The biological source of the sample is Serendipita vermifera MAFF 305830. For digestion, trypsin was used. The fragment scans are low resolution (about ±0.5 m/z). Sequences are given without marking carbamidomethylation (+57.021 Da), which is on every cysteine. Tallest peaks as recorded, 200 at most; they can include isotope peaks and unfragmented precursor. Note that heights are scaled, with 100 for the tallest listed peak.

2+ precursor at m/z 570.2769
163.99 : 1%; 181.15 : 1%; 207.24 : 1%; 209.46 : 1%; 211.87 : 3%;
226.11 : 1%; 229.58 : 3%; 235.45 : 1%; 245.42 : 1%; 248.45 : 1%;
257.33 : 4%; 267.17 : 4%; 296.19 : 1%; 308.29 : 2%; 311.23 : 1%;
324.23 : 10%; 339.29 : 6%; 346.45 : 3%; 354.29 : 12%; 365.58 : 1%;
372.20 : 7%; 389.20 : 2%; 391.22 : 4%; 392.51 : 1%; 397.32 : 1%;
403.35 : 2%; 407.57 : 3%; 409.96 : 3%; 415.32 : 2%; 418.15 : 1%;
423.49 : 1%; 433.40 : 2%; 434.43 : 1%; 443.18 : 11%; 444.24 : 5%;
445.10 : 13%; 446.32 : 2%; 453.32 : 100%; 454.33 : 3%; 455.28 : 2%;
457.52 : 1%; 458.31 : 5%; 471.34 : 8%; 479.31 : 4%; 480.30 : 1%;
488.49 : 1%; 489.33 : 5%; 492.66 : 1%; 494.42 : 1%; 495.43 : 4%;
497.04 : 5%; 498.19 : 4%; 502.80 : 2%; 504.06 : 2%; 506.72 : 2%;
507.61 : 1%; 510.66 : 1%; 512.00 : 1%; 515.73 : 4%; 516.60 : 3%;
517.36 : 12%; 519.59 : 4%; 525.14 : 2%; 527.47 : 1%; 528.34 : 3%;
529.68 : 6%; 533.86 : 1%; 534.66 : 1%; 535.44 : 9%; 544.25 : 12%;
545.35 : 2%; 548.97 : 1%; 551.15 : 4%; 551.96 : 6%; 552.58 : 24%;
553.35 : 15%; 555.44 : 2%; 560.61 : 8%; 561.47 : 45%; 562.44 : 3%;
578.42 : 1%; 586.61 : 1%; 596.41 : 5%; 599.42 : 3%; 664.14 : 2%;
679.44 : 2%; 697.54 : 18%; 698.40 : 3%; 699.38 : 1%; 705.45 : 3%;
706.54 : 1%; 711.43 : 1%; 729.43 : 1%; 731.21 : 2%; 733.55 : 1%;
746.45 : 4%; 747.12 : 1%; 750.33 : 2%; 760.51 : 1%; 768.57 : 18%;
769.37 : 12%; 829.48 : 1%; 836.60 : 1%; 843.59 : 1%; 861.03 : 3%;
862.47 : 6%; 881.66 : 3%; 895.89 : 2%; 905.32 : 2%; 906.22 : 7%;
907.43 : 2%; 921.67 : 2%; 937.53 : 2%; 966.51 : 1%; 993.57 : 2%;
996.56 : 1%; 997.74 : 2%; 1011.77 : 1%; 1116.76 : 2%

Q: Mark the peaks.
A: y5 (433.40); y6 (596.41); y7 (697.54); y8 (768.57); y9 (905.32); y9++ (453.32); b3 (372.20); b4 (443.18); b5 (544.25); y8-H2O (750.33); b7-H2O (746.45); b3-H2O or b6++ (354.29); precursor-H2O++ (561.47); y5 iso1 (434.43); b5 iso1 (545.35); y7 iso1 (698.40)

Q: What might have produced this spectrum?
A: YAHATYGAASK
Probability: 99%

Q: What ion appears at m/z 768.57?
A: The peak at m/z 768.57 comes from y8, that is, the last 8 residues (ATYGAASK), charge 1+.

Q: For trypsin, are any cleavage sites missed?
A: None.

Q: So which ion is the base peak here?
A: The peak at m/z 453.32 belongs to y9++, i.e. the last 9 residues (HATYGAASK), charge 2+.

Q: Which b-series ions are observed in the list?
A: b3, b4 and b5.